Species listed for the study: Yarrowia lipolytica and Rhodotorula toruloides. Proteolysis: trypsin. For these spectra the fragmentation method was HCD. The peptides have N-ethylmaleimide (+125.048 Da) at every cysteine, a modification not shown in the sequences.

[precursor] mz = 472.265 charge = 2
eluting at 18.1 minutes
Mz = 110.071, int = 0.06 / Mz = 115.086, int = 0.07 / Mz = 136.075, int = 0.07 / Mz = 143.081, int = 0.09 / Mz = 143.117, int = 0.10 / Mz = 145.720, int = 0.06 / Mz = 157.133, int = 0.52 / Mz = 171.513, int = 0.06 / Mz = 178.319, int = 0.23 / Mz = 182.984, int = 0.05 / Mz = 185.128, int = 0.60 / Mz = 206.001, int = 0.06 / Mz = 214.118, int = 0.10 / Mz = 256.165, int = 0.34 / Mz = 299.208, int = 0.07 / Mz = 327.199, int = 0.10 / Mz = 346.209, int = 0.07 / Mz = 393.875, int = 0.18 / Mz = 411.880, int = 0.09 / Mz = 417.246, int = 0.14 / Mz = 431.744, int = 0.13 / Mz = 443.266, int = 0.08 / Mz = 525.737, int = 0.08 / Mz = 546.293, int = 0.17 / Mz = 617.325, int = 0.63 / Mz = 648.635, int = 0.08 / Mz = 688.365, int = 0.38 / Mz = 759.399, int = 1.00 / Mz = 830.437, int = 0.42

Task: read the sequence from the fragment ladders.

The uncharged mass of the precursor at m/z 472.265 (2+) is 942.515 Da.

For the y series, read from the C-terminus and start from water plus a proton (19.018):
y(n) 346.209: +327.191 = an unassigned stretch
y(n) 417.246: +71.037 = A
y(n) 546.293: +129.047 = E
y(n) 617.325: +71.032 = A
y(n) 688.365: +71.040 = A
y(n) 759.399: +71.034 = A
y(n) 830.437: +71.038 = A
The whole peptide (MH+) lies 113.09 above the last y ion, matching L/I

b series, read from the N-terminus, beginning at a proton (1.007):
b2 185.128: +184.121 = a gap consistent with A + L/I
b3 256.165: +71.037 = A
b4 327.199: +71.034 = A

So far the sequence reads LAAAAEA<327.191>, with masses in place of the unread parts. L stands for leucine or isoleucine, which have the same mass.

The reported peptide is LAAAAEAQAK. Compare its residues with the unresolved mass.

QAK accounts for the 327.191 gap (calc. 327.191).
Its calculated mass is 942.513 Da, and the precursor gives 942.515.

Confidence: 0.99
What each peak is: internal-AA-28 (115.086); internal-AA (143.081); a2 (157.133); b2 (185.128); internal-AAA (214.118); b3 (256.165); a4 (299.208); b4 (327.199); y3 (346.209); y4 (417.246); y5 (546.293); y6 (617.325); y7 (688.365); y8 (759.399); y9 (830.437)